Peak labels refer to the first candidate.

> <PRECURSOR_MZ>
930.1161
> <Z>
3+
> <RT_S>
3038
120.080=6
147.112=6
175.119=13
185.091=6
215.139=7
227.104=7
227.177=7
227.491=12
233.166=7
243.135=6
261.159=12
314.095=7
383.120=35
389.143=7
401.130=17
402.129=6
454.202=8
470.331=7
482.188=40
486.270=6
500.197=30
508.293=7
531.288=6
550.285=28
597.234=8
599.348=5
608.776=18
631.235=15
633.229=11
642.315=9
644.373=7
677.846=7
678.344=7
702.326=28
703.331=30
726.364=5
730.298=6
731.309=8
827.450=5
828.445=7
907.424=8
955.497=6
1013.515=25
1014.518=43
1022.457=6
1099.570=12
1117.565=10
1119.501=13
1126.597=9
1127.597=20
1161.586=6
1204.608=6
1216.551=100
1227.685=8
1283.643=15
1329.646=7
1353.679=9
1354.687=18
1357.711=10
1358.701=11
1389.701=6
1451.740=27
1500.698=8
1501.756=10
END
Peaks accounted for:
y1 147.112
y11^2+ 550.285
b5 597.234
y13^2+ 642.315
y14^2+ 677.846
y14^2+ isotope 678.344
y15^2+ 726.364
y11 1099.570
y13 1283.643
y14 1354.687
y15 1451.740
Top candidate: [-17.0265]-QPSWDPSPVSSSVPAPSPPSITADSPSK
Confidence: low, 60%
Next best: something unlisted - low, 40%
Neutral mass: 2787.326 Da

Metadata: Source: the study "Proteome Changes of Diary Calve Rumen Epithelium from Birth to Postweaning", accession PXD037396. The biological material was derived from Bos taurus. Recorded for this sample: strain: Holstein; material: rumen epithelium. The peptides come from proteins digested with trypsin. Spectra from Q Exactive HF, fragmentation method HCD.